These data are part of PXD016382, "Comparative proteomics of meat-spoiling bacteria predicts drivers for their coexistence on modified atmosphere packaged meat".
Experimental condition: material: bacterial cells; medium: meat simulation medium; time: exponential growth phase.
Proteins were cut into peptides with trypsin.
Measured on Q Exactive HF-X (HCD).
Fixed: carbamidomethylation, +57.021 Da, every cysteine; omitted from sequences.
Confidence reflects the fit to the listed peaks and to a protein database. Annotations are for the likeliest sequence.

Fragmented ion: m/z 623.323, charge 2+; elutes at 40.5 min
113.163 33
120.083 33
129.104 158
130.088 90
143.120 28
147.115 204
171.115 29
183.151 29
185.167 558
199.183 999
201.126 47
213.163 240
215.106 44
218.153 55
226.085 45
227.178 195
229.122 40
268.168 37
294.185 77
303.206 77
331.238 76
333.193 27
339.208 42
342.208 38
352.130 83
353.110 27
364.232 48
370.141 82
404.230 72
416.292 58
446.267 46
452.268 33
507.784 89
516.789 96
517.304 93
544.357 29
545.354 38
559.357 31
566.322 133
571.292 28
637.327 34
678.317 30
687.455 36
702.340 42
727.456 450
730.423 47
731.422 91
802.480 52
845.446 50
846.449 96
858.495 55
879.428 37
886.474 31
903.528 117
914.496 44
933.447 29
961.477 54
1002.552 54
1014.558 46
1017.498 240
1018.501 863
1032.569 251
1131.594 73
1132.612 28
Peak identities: y(3) +TGR = 333.193, y(4) +A = 404.230, y(7) +PII = 727.456, y(7)++ = 364.232, y(8) +M = 858.495, y(10) +GS = 1002.552, b(2)-H2O = 226.085, b(4)-H2O = 370.141
Sequence: ENGSMPIIATGR, 0.90
Molecular formula: C51H88N16O18S; Monoisotopic mass: 1244.6183 Da; Precursor neutral mass: 1244.631 Da
Probable co-eluting peptide: LIGDDGEQLGVK, charge 2, m/z 622.34; its peaks: y(1) = 147.115, b(2) = 227.178, y(3) = 303.206, y(4) = 416.292, y(7) = 730.423, y(8) = 845.446, y(10) = 1017.498